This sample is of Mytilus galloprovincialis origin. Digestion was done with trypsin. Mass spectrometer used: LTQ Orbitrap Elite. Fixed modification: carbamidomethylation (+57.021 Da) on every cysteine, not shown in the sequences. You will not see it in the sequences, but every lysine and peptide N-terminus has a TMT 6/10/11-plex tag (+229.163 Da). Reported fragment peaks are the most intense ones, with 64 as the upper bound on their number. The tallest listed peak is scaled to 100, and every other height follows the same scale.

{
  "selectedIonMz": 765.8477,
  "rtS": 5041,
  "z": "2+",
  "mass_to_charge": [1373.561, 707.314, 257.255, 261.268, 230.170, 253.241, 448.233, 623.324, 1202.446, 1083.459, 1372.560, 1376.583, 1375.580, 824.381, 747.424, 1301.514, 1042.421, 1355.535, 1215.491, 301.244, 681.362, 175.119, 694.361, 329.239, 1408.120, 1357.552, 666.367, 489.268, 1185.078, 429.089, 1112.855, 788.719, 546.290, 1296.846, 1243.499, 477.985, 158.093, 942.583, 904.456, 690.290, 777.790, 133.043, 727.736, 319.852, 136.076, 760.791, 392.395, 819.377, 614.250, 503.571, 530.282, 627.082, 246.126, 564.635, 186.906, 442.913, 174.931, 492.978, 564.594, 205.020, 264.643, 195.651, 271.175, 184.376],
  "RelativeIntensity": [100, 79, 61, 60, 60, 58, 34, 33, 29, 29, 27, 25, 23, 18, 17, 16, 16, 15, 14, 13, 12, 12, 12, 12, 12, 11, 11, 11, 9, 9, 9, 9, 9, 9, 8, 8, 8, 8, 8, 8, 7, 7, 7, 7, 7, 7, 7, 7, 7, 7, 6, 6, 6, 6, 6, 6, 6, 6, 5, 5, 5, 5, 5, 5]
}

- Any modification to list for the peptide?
  Nope.

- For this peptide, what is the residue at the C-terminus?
  R (arginine).

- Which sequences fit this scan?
  VCGYDGSDCIR
Posterior probability: 99%

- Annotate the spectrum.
  133.043 -> Imm-C(cam); 136.076 -> Imm-Y; 158.093 -> y1-NH3; 175.119 -> y1; 230.170 -> tag ion; 271.175 -> y2-NH3; 301.244 -> a1; 329.239 -> b1; 448.233 -> y3; 489.268 -> b2; 546.290 -> b3; 690.290 -> y6-NH3; 707.314 -> y6; 824.381 -> b5; 1042.421 -> y9; 1083.459 -> b8; 1202.446 -> y10; 1215.491 -> a9; 1243.499 -> b9

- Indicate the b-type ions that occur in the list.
  b1, b2, b3, b5, b8 and b9.

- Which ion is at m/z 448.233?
  It is y3 at m/z 448.233: the last 3 residues (CIR), charge 1+.

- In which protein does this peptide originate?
  Uncharacterized protein (MGAL_10B057730, A0A8B6H9P0), residues 446 to 456; it is shared, with other genes numbering 1.